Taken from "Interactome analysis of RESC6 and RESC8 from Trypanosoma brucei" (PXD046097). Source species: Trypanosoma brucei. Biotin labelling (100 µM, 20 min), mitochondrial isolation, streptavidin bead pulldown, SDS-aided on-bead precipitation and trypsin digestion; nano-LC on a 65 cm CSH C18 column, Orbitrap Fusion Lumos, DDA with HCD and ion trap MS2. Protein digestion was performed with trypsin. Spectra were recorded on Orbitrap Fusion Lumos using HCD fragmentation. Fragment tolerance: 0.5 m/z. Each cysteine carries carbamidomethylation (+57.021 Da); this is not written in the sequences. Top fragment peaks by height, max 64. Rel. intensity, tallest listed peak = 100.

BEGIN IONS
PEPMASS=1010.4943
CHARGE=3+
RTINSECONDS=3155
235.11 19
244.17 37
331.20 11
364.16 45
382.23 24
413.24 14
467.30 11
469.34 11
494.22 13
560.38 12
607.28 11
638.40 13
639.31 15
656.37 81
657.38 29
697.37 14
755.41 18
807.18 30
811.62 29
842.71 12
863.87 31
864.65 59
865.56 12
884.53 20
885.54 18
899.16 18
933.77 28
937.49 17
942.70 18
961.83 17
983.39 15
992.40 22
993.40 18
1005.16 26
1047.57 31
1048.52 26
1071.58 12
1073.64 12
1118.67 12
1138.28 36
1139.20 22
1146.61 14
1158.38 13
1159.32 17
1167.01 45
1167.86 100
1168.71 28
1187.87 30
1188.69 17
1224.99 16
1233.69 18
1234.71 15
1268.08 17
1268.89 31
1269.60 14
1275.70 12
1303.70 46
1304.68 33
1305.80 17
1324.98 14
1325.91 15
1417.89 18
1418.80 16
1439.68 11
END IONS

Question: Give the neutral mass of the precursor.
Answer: A neutral mass of 3028.461 Da follows from (m/z − 1.00728) × 3.

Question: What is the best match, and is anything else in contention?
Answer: FSFLSDPSERHPPDALSVYEVPNNSPK (99%)

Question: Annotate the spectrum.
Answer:
- b2, 235.11
- y2, 244.17
- y3, 331.20
- b3-H2O, 364.16
- b3, 382.23
- a4, 467.30
- y6-H2O, 638.40
- y6, 656.37
- y6 isotope, 657.38
- b6, 697.37
- y7, 755.41
- b14^2+, 807.18
- b15^2+, 842.71
- y16^2+, 863.87
- y8, 884.53
- b16^2+, 899.16
- b17^2+, 942.70
- y26^3+ or b26^3+, 961.83
- b9-H2O or b18^2+, 992.40
- y9, 1047.57
- y9 isotope, 1048.52
- b19^2+, 1073.64
- y20^2+, 1118.67
- b20^2+, 1138.28
- y10, 1146.61
- y21^2+, 1167.01
- b21^2+, 1187.87
- y22^2+, 1224.99
- y11, 1233.69
- y11 isotope, 1234.71
- y23^2+, 1268.08
- a11, 1275.70
- b11, 1303.70
- b11 isotope, 1304.68
- y24^2+, 1324.98
- y13, 1417.89
- y13 isotope, 1418.80

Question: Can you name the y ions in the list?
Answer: y2, y3, y6, y7, y8, y9, y10, y11, y13, y16, y20, y21, y22, y23 and y24.

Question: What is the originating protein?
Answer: SET domain-containing protein (Tb04.1D20.170, Q57Y34), residues 63 to 89.

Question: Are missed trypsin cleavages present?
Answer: 1 found, after R10.

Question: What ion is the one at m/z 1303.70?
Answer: The ion at m/z 1303.70 is b11, corresponding to the first 11 residues (FSFLSDPSERH), charge 1+.